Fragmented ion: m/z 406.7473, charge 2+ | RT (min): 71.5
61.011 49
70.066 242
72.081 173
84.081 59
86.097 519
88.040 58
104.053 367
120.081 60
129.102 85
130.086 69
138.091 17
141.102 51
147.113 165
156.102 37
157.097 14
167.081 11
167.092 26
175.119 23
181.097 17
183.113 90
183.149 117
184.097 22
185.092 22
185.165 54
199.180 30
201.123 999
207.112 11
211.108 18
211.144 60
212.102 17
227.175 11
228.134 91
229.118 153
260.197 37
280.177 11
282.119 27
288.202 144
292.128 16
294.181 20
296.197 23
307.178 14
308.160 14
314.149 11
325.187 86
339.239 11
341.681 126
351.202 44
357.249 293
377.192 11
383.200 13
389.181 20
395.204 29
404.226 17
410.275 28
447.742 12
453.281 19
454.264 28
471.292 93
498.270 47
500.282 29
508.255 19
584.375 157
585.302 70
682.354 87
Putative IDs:
  DLLNPIK (confident, 99%)
Molecular formula: C37H65N9O11
Intensity explained: 65%
Cleavages seen: 5 of 6
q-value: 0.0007
Source protein: inorganic diphosphatase (ppa1b, A0A8C4ELL5)
Location: 78-84
Residues whose order the peaks leave open: D1-L2
Marked peaks: y1 (147.113); y2 (260.197); y3 (357.249); y4 (471.292); y5 (584.375); b2 (229.118); y1-H2O (129.102); y1-NH3 (130.086); y3-H2O (339.239); y4-H2O (453.281); y4-NH3 (454.264); b2-H2O (211.108); a1 (88.040); a2 (201.123); int PI-CO (183.149); int LL-CO (199.180); int PI (211.144); int NP (212.102); int LL (227.175); int LN (228.134); int LNP (325.187); immonium P (70.066); immonium K-NH3 (84.081); immonium L/I (86.097)

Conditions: The sample derives from Dicentrarchus labrax. Recorded for this sample: material: liver; time: 85 days of feeding. The proteins underwent trypsin digestion. Spectra from Q Exactive.